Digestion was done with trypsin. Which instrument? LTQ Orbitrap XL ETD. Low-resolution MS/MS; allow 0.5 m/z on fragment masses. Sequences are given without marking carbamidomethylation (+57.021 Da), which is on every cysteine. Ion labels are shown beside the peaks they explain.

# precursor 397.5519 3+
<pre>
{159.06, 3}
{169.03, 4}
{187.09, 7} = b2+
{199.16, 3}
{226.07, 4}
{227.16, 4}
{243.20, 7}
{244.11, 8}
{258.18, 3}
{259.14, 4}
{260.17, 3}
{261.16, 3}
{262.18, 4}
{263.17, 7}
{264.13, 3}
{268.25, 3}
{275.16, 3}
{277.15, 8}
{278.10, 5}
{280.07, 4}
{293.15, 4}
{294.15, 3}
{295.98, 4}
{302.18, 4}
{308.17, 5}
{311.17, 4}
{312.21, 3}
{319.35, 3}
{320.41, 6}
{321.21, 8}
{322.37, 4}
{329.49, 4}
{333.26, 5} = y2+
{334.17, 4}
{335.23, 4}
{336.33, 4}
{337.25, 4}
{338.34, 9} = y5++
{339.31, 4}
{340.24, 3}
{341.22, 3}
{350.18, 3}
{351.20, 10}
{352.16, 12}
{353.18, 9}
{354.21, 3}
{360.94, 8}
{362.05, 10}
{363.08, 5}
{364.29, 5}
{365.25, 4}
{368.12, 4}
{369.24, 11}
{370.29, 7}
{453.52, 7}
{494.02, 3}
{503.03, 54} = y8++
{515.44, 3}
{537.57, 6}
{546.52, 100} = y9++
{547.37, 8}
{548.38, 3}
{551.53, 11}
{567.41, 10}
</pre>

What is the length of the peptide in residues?
Its length is 10 residues.

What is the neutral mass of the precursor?
Using (m/z − 1.00728) × 3, the mass is 1189.634 Da.

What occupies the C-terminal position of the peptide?
Lysine (K).

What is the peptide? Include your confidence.
VSVDDKTLWK
Certainty: 98%
Alternatives: nothing close

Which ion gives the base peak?
Assignment for m/z 546.52: y9++, i.e. the last 9 residues (SVDDKTLWK), charge 2+.